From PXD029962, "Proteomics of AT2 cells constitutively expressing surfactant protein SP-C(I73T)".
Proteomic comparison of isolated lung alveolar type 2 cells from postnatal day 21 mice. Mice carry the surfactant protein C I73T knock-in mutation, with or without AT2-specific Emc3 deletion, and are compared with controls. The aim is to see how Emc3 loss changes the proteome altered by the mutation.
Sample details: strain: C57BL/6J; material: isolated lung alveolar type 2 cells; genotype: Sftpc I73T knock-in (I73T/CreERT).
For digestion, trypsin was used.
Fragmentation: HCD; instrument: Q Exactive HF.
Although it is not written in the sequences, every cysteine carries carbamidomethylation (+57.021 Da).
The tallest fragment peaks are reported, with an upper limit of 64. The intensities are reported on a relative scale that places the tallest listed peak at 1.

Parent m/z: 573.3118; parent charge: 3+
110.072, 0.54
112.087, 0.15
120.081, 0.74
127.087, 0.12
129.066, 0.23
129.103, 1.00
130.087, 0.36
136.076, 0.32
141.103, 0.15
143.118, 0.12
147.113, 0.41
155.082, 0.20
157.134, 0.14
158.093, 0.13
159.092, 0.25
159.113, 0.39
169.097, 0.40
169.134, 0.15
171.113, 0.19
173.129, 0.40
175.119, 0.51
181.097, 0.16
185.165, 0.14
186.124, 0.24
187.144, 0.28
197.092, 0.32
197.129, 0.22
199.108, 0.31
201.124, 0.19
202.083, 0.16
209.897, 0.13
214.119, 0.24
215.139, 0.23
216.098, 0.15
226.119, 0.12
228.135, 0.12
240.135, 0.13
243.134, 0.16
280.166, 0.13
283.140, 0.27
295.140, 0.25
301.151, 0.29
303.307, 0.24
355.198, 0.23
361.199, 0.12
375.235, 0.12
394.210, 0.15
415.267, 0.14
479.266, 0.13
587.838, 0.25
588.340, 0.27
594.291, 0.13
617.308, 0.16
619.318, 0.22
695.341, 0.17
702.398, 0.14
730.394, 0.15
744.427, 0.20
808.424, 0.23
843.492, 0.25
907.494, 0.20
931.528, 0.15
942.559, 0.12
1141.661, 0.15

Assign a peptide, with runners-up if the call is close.
#1 VNSVNPTVVLTDM(+15.99)GKK | firm

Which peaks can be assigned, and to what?
129.103 y1-18
147.113 y1
130.087 y1-17
197.092 b2-17
301.151 b3
283.140 b3-18
843.492 y8-64
214.119 b2
186.124 a2
808.424 y7
907.494 y8
744.427 y7-64
695.341 y6
415.267 y4-64
479.266 y4
594.291 y5
240.135 y4^2
942.559 y9-64

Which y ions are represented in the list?
y1, y4, y5, y6, y7 and y8.